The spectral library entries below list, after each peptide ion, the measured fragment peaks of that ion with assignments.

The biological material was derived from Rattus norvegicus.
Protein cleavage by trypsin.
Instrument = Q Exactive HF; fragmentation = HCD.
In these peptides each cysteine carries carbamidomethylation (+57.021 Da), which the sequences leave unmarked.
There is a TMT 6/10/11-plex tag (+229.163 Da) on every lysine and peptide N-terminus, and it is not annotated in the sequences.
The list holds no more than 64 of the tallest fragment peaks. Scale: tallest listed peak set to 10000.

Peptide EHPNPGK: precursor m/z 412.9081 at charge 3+
801.355 1221; 667.339 1153; 666.338 1082; 655.359 611; 650.347 823; 639.302 650; 638.291 5015; 615.326 650;
605.386 562; 581.269 897; 536.261 779; 530.351 5428 [y(3)]; 518.356 543; 496.272 4865 [b(2)]; 468.279 1417 [a(2)]; 466.242 2141;
449.215 902; 447.315 3349; 438.267 4515; 433.300 1718 [y(2)]; 410.274 579; 404.224 656; 403.722 517; 395.211 904;
391.215 891; 381.227 2253; 381.166 634; 380.718 7364; 380.242 7406; 379.739 1402; 376.276 5018 [y(1)]; 367.230 6183;
366.229 527; 359.210 2028 [b(1)]; 354.188 1113 [b(4)++]; 340.193 847; 339.238 829; 338.188 1192; 331.676 1022; 314.192 481;
305.675 864; 287.170 1099; 273.214 487; 265.679 1159 [y(3)++]; 248.182 1056; 240.099 910; 230.170 4952 [cleaved tag]; 216.986 2244;
212.103 2142; 207.114 771; 184.120 1917; 175.119 7448; 170.120 1568; 167.081 858; 159.077 1308; 158.092 2079;
146.061 650; 136.076 10000; 120.082 529; 116.071 899; 115.087 1129; 112.087 1637; 110.072 4017 [imm H]; 101.071 990
Est. probability: 0.95

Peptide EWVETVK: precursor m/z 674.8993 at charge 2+
1192.664 3171; 1191.664 3110; 1190.662 1544; 1119.630 804; 990.580 1687 [y(6)]; 892.493 618; 874.459 1063 [b(5)]; 829.395 673;
804.507 1148 [y(5)]; 773.405 1237 [b(4)]; 770.457 945; 749.365 767; 705.438 1567 [y(4)]; 688.390 893; 685.862 689; 666.330 1146;
665.893 1119 [parent-H2O++]; 665.413 884; 656.900 1349; 653.367 1404; 646.368 1048; 644.361 1328 [b(3)]; 642.367 1337; 630.279 1374;
613.780 691; 602.356 2027; 600.386 847; 590.319 1224; 587.327 2042; 576.394 1813 [y(3)]; 562.322 1188; 561.370 772;
559.813 1530; 553.326 707; 545.293 1607 [b(2)]; 530.355 621; 524.294 884; 517.301 640 [a(2)]; 510.790 620; 503.272 1151;
490.257 789; 489.364 903; 477.326 1552; 475.350 835 [y(2)]; 376.276 6192 [y(1)]; 361.183 1719; 359.213 3463 [b(1)]; 345.199 691;
343.254 1310; 331.218 1318 [a(1)]; 329.238 1539; 301.245 675; 248.181 3282; 230.171 10000 [cleaved tag]; 176.160 713; 175.119 4656;
173.150 723; 159.091 967 [imm W]; 158.092 630; 136.076 2523; 120.081 3030; 110.072 5950; 102.055 638 [imm E]; 101.072 786
Est. probability: 0.99

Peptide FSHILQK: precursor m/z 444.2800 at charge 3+
757.431 3665; 749.396 929; 714.416 632 [b(4)]; 700.411 969; 692.378 3071; 655.392 2944; 654.886 636; 635.402 1106;
618.413 2649; 617.419 5983 [y(3)]; 601.330 8268 [b(3)]; 588.322 2939; 587.819 2609; 587.318 1386; 583.317 887 [b(3)-H2O]; 573.334 2153 [a(3)];
571.371 1365; 563.332 2112; 504.335 5519 [y(2)]; 488.250 855; 487.754 2351; 487.314 1558; 473.329 5192; 464.271 3676 [b(2)];
450.247 812; 442.323 1100; 439.256 1422; 425.244 1971; 411.248 1208; 395.216 3592; 393.236 821; 377.285 1014;
377.231 707; 376.276 7490 [y(1)]; 373.258 889; 368.700 583; 359.210 656; 359.029 10000; 357.714 742 [b(4)++]; 345.196 632;
343.712 553; 343.255 1723; 341.018 1128; 331.217 692; 326.171 1300; 320.697 1608; 301.169 4266 [b(3)++]; 287.171 5418;
248.181 628; 237.168 2444; 230.171 7038 [cleaved tag]; 227.103 652; 225.043 663; 217.146 1257; 199.108 825; 197.128 1413;
175.119 2023; 169.134 1760; 167.056 1965; 149.045 826; 120.081 1000 [imm F]; 112.112 1206; 110.072 4803 [imm H]; 102.055 904
Est. probability: 0.95